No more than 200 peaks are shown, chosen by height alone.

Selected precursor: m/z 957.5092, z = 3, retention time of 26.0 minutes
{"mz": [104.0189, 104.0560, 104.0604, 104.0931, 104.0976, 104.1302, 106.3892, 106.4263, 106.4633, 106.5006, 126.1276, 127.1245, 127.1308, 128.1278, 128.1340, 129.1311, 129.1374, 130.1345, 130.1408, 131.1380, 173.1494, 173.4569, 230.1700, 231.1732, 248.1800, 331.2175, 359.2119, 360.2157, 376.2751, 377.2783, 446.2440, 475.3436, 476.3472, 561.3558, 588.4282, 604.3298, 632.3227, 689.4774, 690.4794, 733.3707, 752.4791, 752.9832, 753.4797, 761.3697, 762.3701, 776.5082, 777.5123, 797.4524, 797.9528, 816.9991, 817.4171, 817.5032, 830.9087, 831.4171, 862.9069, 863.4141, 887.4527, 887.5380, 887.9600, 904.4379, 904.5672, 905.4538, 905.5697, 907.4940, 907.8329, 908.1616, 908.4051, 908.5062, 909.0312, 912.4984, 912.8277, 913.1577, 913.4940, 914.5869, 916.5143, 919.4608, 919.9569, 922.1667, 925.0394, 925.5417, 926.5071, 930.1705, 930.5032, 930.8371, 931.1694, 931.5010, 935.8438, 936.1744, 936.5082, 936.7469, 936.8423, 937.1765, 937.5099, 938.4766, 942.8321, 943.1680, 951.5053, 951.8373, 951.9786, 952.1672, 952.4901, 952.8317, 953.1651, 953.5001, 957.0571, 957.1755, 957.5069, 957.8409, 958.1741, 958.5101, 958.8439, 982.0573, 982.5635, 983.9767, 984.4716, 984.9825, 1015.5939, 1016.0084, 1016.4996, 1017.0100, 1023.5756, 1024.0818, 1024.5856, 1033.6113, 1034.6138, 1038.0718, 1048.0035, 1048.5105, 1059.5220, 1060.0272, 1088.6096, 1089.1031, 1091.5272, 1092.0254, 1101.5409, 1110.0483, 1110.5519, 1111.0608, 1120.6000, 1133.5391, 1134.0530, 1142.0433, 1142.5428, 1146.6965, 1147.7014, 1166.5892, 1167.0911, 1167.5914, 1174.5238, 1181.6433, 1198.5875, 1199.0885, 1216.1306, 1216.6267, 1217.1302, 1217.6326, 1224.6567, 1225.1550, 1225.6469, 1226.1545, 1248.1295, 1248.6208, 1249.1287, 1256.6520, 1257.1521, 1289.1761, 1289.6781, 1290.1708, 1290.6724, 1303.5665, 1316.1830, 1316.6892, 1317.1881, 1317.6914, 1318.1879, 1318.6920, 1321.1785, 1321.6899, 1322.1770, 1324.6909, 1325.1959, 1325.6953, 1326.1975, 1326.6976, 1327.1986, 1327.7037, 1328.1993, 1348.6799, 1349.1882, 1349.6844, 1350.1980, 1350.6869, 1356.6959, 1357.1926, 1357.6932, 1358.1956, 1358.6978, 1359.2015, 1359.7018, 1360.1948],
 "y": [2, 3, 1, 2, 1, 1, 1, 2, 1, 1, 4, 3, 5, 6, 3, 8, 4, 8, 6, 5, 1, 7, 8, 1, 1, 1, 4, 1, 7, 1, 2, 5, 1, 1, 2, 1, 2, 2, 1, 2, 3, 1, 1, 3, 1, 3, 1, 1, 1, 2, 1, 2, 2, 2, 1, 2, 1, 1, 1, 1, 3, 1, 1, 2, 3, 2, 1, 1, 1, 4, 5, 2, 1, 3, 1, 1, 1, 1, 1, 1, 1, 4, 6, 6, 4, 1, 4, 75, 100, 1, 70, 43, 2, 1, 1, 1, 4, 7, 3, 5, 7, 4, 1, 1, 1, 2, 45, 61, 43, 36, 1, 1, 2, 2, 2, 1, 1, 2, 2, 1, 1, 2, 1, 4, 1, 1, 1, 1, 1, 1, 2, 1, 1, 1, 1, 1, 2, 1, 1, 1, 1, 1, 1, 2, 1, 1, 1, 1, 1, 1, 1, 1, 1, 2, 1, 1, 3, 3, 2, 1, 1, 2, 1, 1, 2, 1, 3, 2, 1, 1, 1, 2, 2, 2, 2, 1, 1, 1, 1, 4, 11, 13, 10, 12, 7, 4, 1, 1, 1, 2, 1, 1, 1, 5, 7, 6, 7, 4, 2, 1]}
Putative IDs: {"[TMT6plex]-ESWEM[Oxidation]NSEEK[TMT6plex]LEQSTIVK[TMT6plex]": "99%"}
Molecular formula: C116[13C]12H207N26[15N]3O42S | Precursor mass error: +2.4 ppm | Protein: Peptidyl-prolyl cis-trans isomerase FKBP4 (FKBP4, Q02790) | Protein's organism: Homo sapiens | Neutral mass: 2869.506 Da
Fragment matches: 126.1276 [reporter], 127.1245 [reporter], 127.1308 [reporter], 128.1278 [reporter], 128.1340 [reporter], 129.1311 [reporter], 129.1374 [reporter], 130.1345 [reporter], 130.1408 [reporter], 131.1380 [reporter], 230.1700 [tag ion], 231.1732 [tag ion isotope], 331.2175 [a1+], 359.2119 [b1+], 360.2157 [b1+ isotope], 376.2751 [y1+], 377.2783 [y1+ isotope], 446.2440 [b2+], 475.3436 [y2+], 476.3472 [y2+ isotope], 588.4282 [y3+], 604.3298 [a3+], 632.3227 [b3+], 689.4774 [y4+], 690.4794 [y4+ isotope], 733.3707 [a4+], 752.4791 [y9++], 752.9832 [y9++ isotope], 753.4797 [y9++ 2nd isotope], 761.3697 [b4+], 762.3701 [b4+ isotope], 776.5082 [y5+], 777.5123 [y5+ isotope], 816.9991 [y10++], 817.5032 [y10++ isotope], 862.9069 [b10++], 863.4141 [b10++ isotope], 887.5380 [y6-NH3+], 904.5672 [y6+], 905.5697 [y6+ isotope], 908.4051 [b5+], 916.5143 [y12-NH3++], 919.4608 [b11++], 919.9569 [b11++ isotope], 925.0394 [y12++], 925.5417 [y12++ isotope], 936.1744 [precursor-CH4SO+++], 936.5082 [precursor-CH4SO+++ isotope], 936.8423 [precursor-CH4SO+++ 2nd isotope], 937.1765 [precursor-CH4SO+++ 3rd isotope], 951.5053 [precursor-H2O+++], 951.8373 [precursor-H2O+++ isotope], 952.1672 [precursor-H2O+++ 2nd isotope], 957.5069 [precursor+++], 957.8409 [precursor+++ isotope], 958.1741 [precursor+++ 2nd isotope], 958.5101 [precursor+++ 3rd isotope], 982.0573 [y13++], 982.5635 [y13++ isotope], 983.9767 [b12++], 984.4716 [b12++ isotope], 1015.5939 [y7-H2O+], 1033.6113 [y7+], 1034.6138 [y7+ isotope], 1048.0035 [b13++], 1048.5105 [b13++ isotope], 1091.5272 [b14++], 1092.0254 [b14++ isotope], 1133.5391 [b15-NH3++], 1142.0433 [b15++], 1142.5428 [b15++ isotope], 1146.6965 [y8+], 1147.7014 [y8+ isotope], 1174.5238 [b8-CH4SO+], 1198.5875 [b16++], 1199.0885 [b16++ isotope], 1224.6567 [y17-CH4SO++], 1225.1550 [y17-CH4SO++ isotope], 1225.6469 [y17-CH4SO++ 2nd isotope], 1226.1545 [y17-CH4SO++ 3rd isotope], 1248.1295 [b17++], 1248.6208 [b17++ isotope], 1249.1287 [b17++ 2nd isotope], 1256.6520 [y17++], 1257.1521 [y17++ isotope], 1303.5665 [b9-CH4SO+]

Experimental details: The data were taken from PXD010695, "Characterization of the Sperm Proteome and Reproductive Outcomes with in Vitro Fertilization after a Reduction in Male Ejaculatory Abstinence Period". The biological source of the sample is Homo sapiens. Experimental condition: material: sperm from semen; clinical group: normal. The sample was digested using trypsin. Instrument and fragmentation method: Orbitrap Fusion, HCD.